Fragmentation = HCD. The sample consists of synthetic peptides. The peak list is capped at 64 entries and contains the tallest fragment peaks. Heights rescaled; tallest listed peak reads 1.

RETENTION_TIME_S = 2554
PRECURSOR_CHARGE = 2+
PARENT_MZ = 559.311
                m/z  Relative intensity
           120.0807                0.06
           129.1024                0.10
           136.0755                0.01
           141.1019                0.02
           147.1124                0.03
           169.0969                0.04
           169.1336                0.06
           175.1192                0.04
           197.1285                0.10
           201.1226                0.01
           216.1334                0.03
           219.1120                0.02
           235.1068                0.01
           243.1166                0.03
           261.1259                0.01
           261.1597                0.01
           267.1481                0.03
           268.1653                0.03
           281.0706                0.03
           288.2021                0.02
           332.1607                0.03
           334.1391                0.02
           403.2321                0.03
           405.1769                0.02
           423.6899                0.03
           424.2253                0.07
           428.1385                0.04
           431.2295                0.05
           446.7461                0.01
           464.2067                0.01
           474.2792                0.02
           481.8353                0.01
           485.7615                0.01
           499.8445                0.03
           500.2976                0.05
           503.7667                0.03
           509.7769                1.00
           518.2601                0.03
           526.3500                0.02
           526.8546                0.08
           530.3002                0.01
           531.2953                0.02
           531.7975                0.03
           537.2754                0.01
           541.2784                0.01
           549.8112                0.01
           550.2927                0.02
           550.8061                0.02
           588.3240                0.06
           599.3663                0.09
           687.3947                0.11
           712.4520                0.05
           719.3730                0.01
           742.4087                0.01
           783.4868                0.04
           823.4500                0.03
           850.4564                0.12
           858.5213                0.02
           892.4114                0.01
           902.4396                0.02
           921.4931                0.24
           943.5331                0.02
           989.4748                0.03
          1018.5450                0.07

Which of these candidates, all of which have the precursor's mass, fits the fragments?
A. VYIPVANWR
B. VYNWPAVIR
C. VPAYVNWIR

C; VPAYVNWIR.

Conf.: 0.99
Fragment annotation: 136.08 (Imm-Y); 141.10 (int. PA-CO); 169.10 (int. PA); 169.13 (a2); 175.12 (y1); 197.13 (b2); 235.11 (int. AY); 268.17 (b3); 288.20 (y2); 332.16 (int. PAY); 403.23 (a4); 431.23 (b4); 474.28 (y3); 509.78 (y8++); 530.30 (b5); 588.32 (y4); 687.39 (y5); 850.46 (y6); 921.49 (y7); 1018.55 (y8)